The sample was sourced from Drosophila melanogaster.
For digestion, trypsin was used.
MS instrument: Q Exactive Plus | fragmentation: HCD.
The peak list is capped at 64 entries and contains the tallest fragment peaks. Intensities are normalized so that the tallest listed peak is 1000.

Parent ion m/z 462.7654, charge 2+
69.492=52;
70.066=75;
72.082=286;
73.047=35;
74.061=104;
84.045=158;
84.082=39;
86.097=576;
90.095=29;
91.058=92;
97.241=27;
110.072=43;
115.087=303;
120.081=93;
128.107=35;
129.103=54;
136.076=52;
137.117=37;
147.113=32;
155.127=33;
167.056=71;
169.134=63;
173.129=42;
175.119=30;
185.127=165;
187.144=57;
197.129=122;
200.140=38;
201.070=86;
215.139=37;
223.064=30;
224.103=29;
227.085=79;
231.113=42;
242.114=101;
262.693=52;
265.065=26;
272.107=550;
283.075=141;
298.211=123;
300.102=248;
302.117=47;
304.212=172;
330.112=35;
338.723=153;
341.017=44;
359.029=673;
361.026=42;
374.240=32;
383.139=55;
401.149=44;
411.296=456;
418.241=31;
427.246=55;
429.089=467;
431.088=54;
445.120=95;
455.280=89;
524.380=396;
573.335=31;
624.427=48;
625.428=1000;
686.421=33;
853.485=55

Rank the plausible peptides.
* AC(nem)TILLR(+10)	99%

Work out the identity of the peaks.
185.127 y1
298.211 y2
411.296 y3
524.380 y4
262.693 y4 2+
625.428 y5
853.485 y6
427.246 y6 2+
300.102 b2
401.149 b3
304.212 y5-H2O 2+
418.241 y6-H2O 2+
383.139 b3-H2O
272.107 a2
187.144 int(TI-CO)
197.129 int(TI-H2O)
215.139 int(TI)
302.117 int(C(nem)T-CO)
330.112 int(C(nem)T)
74.061 T immonium
86.097 L/I immonium

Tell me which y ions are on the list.
y1, y2, y3, y4, y5 and y6.